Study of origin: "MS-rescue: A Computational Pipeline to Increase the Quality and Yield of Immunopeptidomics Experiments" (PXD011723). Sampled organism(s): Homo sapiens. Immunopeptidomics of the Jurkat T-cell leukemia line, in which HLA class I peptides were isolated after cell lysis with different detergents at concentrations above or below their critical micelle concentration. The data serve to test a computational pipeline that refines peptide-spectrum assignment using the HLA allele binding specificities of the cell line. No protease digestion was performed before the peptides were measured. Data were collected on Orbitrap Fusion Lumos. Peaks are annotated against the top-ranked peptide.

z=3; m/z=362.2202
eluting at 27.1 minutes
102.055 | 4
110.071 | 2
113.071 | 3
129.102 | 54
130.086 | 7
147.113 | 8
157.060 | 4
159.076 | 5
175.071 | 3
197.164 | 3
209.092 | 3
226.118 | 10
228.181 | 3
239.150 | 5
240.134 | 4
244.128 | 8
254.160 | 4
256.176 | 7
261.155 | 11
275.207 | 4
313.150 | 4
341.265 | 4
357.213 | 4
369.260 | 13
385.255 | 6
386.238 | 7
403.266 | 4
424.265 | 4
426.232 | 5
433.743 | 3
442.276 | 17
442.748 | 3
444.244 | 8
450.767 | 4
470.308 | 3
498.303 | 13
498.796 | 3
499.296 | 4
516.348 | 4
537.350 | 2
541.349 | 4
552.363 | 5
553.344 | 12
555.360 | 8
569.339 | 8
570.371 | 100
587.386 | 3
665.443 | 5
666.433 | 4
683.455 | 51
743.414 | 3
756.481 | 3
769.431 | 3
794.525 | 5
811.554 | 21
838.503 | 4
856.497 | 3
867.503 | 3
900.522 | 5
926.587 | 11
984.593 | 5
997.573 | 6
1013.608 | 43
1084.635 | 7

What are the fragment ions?
129.102: y1-H2O
130.086: y1-NH3
147.113: y1
159.076: b2
228.181: internal-RV-CO
244.128: internal-DK
254.160: internal-PR
256.176: internal-RV
357.213: internal-DKL
424.265: internal-PRVA
444.244: internal-SDKL
498.303: y9-H2O²⁺
498.796: y9-NH3²⁺
553.344: y5-NH3
570.371: y5
666.433: y6-NH3
683.455: y6
794.525: y7-NH3
811.554: y7
867.503: b8
1013.608: y9

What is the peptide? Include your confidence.
ASDKLPRVAK
How sure: 99%

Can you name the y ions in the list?
y1, y5, y6, y7 and y9.